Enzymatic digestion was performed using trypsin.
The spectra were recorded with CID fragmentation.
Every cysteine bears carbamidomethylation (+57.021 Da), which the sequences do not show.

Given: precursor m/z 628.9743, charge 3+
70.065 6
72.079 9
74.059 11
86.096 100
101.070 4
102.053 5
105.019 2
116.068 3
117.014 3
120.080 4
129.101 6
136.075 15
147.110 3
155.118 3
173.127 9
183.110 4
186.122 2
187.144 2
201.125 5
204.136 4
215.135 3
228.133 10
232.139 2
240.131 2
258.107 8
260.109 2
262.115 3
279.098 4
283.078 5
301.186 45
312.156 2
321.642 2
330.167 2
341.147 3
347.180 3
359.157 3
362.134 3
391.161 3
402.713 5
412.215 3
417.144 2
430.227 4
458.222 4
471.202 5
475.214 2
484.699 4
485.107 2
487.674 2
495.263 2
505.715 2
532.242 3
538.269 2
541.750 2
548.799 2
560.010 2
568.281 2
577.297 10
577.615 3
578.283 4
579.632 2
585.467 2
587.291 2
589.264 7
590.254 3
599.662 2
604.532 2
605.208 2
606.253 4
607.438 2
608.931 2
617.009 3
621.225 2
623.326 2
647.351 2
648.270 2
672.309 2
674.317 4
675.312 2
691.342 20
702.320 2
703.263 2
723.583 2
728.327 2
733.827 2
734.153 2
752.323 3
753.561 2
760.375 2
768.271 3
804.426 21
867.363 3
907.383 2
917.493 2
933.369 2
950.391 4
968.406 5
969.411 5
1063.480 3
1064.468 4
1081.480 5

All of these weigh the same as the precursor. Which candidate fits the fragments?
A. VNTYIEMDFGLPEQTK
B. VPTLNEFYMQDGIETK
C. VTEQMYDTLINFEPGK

C; VTEQMYDTLINFEPGK. Tally of matched b and y ions: 2 for A, 2 for B and 18 for C.

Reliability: 99%
What each peak is: immonium P at 70.065, immonium V at 72.079, y1²⁺ at 74.059, immonium L/I at 86.096, immonium Q at 101.070, immonium F at 120.080, y1-H2O at 129.101, immonium Y at 136.075, y1 at 147.110, a2 at 173.127, b2-H2O at 183.110, y2-H2O at 186.122, b2 at 201.125, y2 at 204.136, int. IN at 228.133, int. EQ at 258.107, int. YD at 279.098, y3 at 301.186, b3-H2O at 312.156, b3 at 330.167, int. TEQ-H2O at 341.147, int. TEQ at 359.157, int. NFE at 391.161, y7²⁺ at 402.713, y4-H2O at 412.215, y4 at 430.227, b4 at 458.222, y5 at 577.297, b5 at 589.264, y6-NH3 at 674.317, y6 at 691.342, b6 at 752.323, y7 at 804.426, b7 at 867.363, y8 at 917.493, b8-H2O at 950.391, b8 at 968.406, b8+i at 969.411, b9-H2O at 1063.480, b9-NH3 at 1064.468, b9 at 1081.480